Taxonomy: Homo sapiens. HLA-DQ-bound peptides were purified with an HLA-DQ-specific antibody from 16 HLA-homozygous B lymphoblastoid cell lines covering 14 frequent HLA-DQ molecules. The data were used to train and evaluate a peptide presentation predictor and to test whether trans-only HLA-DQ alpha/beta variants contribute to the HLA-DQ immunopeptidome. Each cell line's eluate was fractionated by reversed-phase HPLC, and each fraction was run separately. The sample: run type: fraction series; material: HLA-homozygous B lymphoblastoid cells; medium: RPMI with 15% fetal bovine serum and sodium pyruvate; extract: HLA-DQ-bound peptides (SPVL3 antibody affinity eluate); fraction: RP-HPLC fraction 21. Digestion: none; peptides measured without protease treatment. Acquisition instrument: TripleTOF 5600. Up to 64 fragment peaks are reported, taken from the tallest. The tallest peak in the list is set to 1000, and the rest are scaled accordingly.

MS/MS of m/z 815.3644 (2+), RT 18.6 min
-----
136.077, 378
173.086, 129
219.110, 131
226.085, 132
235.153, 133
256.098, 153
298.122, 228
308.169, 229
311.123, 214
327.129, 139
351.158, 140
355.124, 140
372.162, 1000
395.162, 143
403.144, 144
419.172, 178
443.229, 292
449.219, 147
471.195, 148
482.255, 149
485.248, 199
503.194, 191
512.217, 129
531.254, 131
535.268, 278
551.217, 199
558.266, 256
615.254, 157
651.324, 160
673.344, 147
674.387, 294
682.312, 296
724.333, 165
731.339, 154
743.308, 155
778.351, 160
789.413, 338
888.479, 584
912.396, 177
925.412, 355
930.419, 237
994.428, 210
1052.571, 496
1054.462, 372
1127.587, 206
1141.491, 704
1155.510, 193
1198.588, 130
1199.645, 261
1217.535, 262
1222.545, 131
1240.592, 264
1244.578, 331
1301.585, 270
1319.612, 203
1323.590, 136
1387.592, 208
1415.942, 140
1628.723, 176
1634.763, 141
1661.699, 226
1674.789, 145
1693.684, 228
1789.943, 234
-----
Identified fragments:
| m/z | ion |
|---|---|
| 311.123 | y2 |
| 682.312 | y6 |
| 925.412 | y8 |
| 1054.462 | y9 |
| 1141.491 | y10 |
| 1387.592 | y12 |
| 1319.612 | b12 |
| 1222.545 | y11-H2O |
| 1323.590 | y12-CH4SO |
| 372.162 | b3-H2O |
| 558.266 | b5-H2O |
| 930.419 | b8-H2O |
| 1198.588 | b11-CH4SO |
| 1244.578 | b11-H2O |
| 1301.585 | b12-H2O |
| 136.077 | imm(Y) |
Sequence: ELM(+15.99)VSEGWKDAGYE (fairly confident, 90%)
Modifications: oxidation on M3
Calculated monoisotopic mass: 1628.7028 Da
Bond coverage: 6 of 13
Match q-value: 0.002
Taxon: Homo sapiens
Observed mass: 1628.714 Da